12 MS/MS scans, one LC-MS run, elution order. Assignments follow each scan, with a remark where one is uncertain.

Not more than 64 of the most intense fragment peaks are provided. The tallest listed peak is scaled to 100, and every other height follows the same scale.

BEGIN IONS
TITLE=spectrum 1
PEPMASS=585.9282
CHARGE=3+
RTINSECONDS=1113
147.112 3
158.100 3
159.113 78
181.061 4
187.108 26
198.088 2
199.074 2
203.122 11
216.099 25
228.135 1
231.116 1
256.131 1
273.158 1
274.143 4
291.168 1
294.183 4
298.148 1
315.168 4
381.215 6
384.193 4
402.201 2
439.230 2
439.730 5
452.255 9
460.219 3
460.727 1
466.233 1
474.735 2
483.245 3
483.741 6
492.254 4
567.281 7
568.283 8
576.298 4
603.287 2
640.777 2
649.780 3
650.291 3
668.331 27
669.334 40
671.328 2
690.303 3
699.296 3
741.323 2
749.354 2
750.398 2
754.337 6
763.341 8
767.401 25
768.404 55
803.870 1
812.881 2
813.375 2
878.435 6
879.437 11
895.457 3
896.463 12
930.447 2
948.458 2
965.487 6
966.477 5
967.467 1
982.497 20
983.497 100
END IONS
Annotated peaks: none
Candidates, best first: unidentified

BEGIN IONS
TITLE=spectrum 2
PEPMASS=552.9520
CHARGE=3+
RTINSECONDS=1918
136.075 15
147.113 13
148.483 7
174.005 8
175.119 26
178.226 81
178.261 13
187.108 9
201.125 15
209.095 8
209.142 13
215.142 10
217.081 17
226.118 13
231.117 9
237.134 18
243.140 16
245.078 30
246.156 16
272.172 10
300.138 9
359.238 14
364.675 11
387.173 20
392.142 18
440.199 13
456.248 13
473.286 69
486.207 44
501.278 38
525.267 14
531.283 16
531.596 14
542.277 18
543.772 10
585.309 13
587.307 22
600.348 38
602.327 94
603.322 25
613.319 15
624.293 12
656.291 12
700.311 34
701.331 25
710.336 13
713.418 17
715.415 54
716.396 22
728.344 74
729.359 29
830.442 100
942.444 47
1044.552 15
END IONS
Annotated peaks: none
Candidates, best first: no confident match

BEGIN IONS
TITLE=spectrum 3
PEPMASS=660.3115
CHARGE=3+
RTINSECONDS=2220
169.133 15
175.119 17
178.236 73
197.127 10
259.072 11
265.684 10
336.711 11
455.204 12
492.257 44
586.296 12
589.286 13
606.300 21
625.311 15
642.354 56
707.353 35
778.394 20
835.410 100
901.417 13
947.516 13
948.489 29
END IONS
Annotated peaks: 175.119 y1 +R, 492.257 y4 +PYG, 606.300 y5 +N, 707.353 y6 +T, 778.394 y7 +A, 835.410 y8 +G, 948.489 y9 +I, 586.296 b5, 259.072 b2-H2O, 455.204 b4-H2O, 169.133 int(PV-CO), 197.127 int(PV)
Candidates, best first:
1) EM(ox)PVLEDAEIGATNPYGR picked at isotope +1 [0.90]
Mods: oxidation on M2

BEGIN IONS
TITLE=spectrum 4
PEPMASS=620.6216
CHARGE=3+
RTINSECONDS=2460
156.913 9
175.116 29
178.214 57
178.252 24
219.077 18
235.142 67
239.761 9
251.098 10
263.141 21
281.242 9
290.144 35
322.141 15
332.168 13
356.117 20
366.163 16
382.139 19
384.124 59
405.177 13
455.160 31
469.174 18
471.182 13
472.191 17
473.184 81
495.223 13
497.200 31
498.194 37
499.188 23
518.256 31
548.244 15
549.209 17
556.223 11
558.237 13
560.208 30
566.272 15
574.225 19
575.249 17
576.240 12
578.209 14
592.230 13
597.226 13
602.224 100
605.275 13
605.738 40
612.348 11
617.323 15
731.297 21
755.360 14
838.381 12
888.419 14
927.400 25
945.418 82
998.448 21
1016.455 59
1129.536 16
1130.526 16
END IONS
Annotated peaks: 175.116 y1 +R, 290.144 y2 +D, 405.177 y3 +D, 518.256 y4 +L, 617.323 y5 +V, 888.419 y8 +DSS(-h2o), 945.418 y9 +G, 1016.455 y10 +A, 1129.536 y11 +I, 263.141 b2 +YV, 731.297 b6, 755.360 y7-H2O, 927.400 y9-H2O, 998.448 y10-H2O, 495.223 b4-H2O, 235.142 a2, 382.139 int(YAM(ox)), 469.174 int(SYAM(ox))
Candidates, best first:
1) YVSYAM(ox)IAGDSS(-h2o)VLDDR [0.35]
2) YVSYAM(ox)IAGDS(-h2o)SVLDDR [0.35]
3) YVSYAM(ox)IAGD(-h2o)SSVLDDR [0.20]

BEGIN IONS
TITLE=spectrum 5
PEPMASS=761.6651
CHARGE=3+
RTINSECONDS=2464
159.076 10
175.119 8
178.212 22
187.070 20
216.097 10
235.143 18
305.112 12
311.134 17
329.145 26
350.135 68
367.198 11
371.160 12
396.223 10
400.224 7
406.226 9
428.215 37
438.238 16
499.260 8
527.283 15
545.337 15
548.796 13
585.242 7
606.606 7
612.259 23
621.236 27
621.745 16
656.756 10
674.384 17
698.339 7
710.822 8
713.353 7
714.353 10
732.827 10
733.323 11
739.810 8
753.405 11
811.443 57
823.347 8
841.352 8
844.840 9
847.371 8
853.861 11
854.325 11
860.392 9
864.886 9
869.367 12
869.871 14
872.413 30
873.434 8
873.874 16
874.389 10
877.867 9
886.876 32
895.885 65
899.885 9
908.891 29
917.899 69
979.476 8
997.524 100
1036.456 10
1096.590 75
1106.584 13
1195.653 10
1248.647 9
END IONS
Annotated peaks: 367.198 y3 +GYK, 438.238 y4 +A, 714.353 y6 +FE, 872.413 y8 +GT, 732.827 y14 2+, 869.367 y17 2+ +GSE, 917.899 y18 2+ +P, 187.070 b2 +GE, 350.135 b3 +Y, 908.891 y18-H2O 2+, 159.076 a2, 733.323 y14 2+ isotope, 869.871 y17 2+ isotope
Candidates, best first:
1) GEYVPGSEPTADAVGTFEAGYK + a calcium ion in place of two protons (+37.947 Da) (site open) [0.40]

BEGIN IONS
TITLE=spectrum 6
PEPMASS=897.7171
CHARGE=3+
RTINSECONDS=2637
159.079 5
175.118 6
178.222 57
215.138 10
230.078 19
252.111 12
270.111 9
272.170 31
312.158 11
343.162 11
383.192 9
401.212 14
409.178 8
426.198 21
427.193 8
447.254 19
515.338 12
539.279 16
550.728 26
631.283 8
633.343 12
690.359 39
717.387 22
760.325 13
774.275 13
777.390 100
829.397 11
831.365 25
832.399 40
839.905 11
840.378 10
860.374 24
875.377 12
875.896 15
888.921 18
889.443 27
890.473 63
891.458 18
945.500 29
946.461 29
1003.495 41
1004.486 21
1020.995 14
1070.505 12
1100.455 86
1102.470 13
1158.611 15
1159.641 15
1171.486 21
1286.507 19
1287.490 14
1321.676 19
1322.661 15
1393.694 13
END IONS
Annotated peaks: 175.118 y1 +R, 272.170 y2 +P, 401.212 y3 +E, 760.325 y6 +EDD, 1100.455 y10, 550.728 y10 2+, 1171.486 y11 +A, 1286.507 y12 +D, 230.078 b2 +DN, 343.162 b3 +L, 1004.486 b9, 426.198 b4-H2O, 539.279 b5-H2O, 1102.470 b10-NH3, 383.192 int(VDAP)
Candidates, best first:
1) DNLTLWSSSDADVDAPGDAEDDEPR picked at isotope +1 [0.90]
Mods: none

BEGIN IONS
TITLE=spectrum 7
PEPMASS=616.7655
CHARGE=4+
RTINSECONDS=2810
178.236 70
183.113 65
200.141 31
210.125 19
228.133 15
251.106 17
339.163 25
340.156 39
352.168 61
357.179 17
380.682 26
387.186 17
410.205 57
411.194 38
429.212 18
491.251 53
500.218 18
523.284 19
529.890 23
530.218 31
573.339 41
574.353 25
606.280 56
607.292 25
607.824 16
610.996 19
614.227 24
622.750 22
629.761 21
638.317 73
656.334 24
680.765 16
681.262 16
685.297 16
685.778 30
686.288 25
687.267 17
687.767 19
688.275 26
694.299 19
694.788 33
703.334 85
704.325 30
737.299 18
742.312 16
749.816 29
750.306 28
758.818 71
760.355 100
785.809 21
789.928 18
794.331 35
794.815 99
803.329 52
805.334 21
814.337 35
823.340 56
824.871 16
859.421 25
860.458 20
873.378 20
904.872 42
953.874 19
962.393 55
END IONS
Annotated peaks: 491.251 y4, 606.280 y5 +D, 703.334 y6 +P, 352.168 y6 2+, 760.355 y7 +G, 380.682 y7 2+, 859.421 y8 +V, 694.299 y12 2+, 758.818 y13 2+ +E, 823.340 y14 2+ +E, 904.872 y15 2+ +Y, 962.393 y16 2+ +D, 228.133 b2 +QV, 357.179 b3 +E, 656.334 b6 +AID, 387.186 y3-NH3, 685.297 y12-H2O 2+, 685.778 y12-NH3 2+, 749.816 y13-H2O 2+, 750.306 y13-NH3 2+, 814.337 y14-H2O 2+, 953.874 y16-NH3 2+, 210.125 b2-H2O, 340.156 b3-NH3, 410.205 b4-H2O, 411.194 b4-NH3, 638.317 b6-H2O, 200.141 a2
Candidates, best first:
1) QVEAIDYEEEFVDVGPDSQEK, carrying a calcium ion in place of two protons (+37.947 Da) at an undetermined site [0.90]

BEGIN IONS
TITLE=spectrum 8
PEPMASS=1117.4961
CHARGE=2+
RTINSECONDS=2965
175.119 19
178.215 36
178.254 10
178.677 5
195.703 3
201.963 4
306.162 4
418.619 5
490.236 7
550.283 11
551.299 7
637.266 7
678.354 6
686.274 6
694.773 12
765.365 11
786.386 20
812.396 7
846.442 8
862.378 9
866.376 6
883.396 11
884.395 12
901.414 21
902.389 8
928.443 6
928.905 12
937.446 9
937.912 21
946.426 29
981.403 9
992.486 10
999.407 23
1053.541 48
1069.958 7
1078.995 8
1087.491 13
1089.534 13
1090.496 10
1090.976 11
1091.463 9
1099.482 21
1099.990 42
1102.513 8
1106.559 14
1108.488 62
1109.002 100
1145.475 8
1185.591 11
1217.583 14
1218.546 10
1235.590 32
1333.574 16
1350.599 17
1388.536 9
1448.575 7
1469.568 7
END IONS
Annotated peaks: 175.119 y1 +R, 306.162 y2 +M, 550.283 y4 +PF, 765.365 y6 +SQ, 992.486 y8 +IN, 1106.559 y9 +N, 1235.590 y10 +E, 1350.599 y11 +D, 946.426 y15 2+, 490.236 b5, 884.395 b8 +LKD(ca), 999.407 b9 +D, 862.378 y7-NH3, 1089.534 y9-NH3, 1217.583 y10-H2O, 1218.546 y10-NH3, 1333.574 y11-NH3, 937.912 y15-NH3 2+, 866.376 b8-H2O, 981.403 b9-H2O, 1108.488 parent-H2O 2+, 1109.002 parent-NH3 2+
Candidates, best first:
1) GGLDFLKDDENINSQPFMR plus a calcium ion in place of two protons (+37.947 Da), site not determined [0.90]

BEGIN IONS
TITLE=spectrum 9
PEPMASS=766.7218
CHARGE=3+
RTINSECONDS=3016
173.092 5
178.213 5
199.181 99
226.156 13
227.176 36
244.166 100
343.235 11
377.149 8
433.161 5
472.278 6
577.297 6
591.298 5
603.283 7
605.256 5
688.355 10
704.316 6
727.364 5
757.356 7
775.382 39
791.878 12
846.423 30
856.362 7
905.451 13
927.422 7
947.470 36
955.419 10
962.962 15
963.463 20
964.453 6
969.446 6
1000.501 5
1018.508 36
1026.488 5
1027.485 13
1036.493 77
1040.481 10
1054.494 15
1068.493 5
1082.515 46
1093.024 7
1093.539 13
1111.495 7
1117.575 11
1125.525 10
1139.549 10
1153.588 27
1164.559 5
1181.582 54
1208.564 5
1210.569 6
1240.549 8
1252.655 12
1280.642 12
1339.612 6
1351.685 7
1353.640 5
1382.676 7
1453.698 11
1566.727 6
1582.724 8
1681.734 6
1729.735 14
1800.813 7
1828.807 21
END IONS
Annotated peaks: none
Candidates, best first: none found

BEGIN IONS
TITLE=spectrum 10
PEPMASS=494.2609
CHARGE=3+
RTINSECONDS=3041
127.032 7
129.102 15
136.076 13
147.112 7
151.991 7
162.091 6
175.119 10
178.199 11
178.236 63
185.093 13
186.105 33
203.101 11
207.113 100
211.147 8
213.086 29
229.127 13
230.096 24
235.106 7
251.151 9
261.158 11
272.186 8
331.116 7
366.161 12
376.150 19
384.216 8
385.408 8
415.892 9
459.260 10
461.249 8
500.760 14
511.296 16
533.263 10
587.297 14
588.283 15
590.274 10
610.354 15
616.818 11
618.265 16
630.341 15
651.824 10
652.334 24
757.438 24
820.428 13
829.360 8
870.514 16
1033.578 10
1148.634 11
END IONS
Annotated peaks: 147.112 y1 +K, 511.296 y4 +HLN, 757.438 y6 +FV, 870.514 y7 +L, 1033.578 y8 +Y, 415.892 y10 3+ +PD, 235.106 b2 +SF, 129.102 y1-H2O, 207.113 a2, 376.150 int(PDY), 136.076 imm(Y)
Candidates, best first:
1) SFPDYLFVHLNK picked at isotope +1 [0.98]
Mods: none

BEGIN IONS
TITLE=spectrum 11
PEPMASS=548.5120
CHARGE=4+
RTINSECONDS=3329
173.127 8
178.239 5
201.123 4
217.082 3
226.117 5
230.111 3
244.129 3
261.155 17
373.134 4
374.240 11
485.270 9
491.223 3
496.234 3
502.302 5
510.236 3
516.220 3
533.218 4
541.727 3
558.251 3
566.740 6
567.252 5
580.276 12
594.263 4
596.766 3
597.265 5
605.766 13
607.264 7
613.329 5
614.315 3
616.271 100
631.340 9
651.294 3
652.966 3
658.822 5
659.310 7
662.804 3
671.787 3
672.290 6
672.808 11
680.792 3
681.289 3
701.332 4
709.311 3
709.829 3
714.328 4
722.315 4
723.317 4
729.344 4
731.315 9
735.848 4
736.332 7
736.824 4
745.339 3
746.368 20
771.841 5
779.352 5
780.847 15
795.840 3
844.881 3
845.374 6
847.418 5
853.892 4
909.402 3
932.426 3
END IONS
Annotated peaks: 261.155 y2 +NK, 374.240 y3 +I, 502.302 y4 +Q, 631.340 y5 +E, 746.368 y6 +D, 847.418 y7 +T, 605.766 y10 2+ +PD(ca)L, 735.848 y12 2+ +FL, 779.352 y13 2+ +S, 201.123 b2 +VT, 244.129 y2-NH3, 485.270 y4-NH3, 613.329 y5-H2O, 614.315 y5-NH3, 729.344 y6-NH3, 596.766 y10-H2O 2+, 173.127 a2, 373.134 int(DEQ)
Candidates, best first:
1) VTQGTFSFLPDLTDEQINK + a calcium ion in place of two protons (+37.947 Da) (site open) [0.90]

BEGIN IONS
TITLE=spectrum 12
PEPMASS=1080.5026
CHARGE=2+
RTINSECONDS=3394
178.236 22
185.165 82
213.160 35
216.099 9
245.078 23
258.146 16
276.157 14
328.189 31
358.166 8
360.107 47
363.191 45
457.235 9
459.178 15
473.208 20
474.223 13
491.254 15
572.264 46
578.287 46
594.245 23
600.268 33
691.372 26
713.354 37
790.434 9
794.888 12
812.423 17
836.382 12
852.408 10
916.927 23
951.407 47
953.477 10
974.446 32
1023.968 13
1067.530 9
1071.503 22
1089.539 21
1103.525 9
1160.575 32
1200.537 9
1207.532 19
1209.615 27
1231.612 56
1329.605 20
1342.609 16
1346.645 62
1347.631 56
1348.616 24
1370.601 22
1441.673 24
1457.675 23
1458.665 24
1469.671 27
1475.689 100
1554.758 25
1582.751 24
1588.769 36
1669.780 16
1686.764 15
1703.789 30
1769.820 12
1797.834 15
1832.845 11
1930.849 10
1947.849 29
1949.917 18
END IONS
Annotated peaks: 276.157 y2 +EK, 363.191 y3 +S, 491.254 y4 +Q, 578.287 y5 +S, 691.372 y6 +L, 790.434 y7 +V, 1067.530 y9 +NY, 1209.615 y11 +AA, 1346.645 y12 +D(na), 1475.689 y13 +E, 1588.769 y14 +I, 794.888 y14 2+, 1703.789 y15 +D, 852.408 y15 2+, 1832.845 y16 +E, 916.927 y16 2+, 1947.849 y17 +D, 974.446 y17 2+, 1023.968 y18 2+ +V, 213.160 b2 +LV, 328.189 b3 +D, 457.235 b4 +E, 572.264 b5 +D, 951.407 b8 +IED(na), 1207.532 b11 +AAN, 1370.601 b12 +Y, 1469.671 b13 +V, 1582.751 b14 +L, 1669.780 b15 +S, 1797.834 b16 +Q, 258.146 y2-H2O, 474.223 y4-NH3, 1329.605 y12-NH3, 1457.675 y13-H2O, 1458.665 y13-NH3, 1686.764 y15-NH3, 1930.849 y17-NH3, 185.165 a2, 1441.673 a13, 1554.758 a14, 1071.503 parent-H2O 2+, 216.099 int(SQ), 245.078 int(DE), 358.166 int(EDI), 360.107 int(DED), 459.178 int(VDED)
Candidates, best first:
1) LVDEDIEDAANYVLSQSEK and a sodium ion in place of a proton (+21.982 Da), position not fixed by the fragments [0.90]

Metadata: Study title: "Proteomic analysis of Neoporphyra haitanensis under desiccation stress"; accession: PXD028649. The sample comes from Pyropia haitanensis. Sample conditions: material: thalli; treatment: desiccation to 5% relative water content. The sample was digested using trypsin. MS instrument: Orbitrap Fusion Lumos | fragmentation: HCD.